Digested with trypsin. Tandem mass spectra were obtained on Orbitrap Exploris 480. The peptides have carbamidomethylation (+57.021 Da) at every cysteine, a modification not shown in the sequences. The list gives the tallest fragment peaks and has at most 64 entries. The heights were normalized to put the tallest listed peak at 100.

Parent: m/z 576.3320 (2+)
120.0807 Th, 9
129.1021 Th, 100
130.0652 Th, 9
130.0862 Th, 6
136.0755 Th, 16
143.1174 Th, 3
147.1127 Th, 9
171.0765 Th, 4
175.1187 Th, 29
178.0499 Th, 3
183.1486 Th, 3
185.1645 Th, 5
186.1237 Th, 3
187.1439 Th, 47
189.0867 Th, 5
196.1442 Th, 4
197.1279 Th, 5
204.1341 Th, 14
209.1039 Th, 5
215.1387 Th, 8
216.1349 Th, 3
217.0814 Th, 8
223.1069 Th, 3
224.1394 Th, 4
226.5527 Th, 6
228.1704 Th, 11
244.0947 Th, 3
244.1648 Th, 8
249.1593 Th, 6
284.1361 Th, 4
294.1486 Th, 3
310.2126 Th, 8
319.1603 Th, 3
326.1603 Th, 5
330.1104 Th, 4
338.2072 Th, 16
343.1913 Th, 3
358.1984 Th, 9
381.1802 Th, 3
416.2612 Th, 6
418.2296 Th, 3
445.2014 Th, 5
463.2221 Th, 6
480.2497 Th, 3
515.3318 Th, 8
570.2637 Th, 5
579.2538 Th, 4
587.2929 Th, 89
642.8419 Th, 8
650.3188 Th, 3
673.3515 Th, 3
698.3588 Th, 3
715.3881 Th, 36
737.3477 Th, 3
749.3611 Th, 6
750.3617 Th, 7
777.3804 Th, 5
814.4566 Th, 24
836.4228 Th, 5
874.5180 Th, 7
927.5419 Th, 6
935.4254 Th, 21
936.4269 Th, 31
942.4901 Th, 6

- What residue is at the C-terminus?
  The residue is arginine (R).

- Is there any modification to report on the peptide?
  Yes. Modification(s): cyclisation to pyroglutamate on the N-terminus.

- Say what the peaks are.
  175.1187 [y_1], 197.1279 [a_2], 294.1486 [y_4²⁺], 310.2126 [a_3], 338.2072 [b_3], 358.1984 [y_5²⁺], 570.2637 [y_4-NH3], 587.2929 [y_4], 698.3588 [y_5-NH3], 715.3881 [y_5], 814.4566 [y_6], 927.5419 [y_7]

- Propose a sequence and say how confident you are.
  (pyro)-QLIVKPWER, probability 99%

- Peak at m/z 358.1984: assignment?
  m/z 358.1984 is labelled y_5²⁺, which refers to the last 5 residues (KPWER), charge 2+.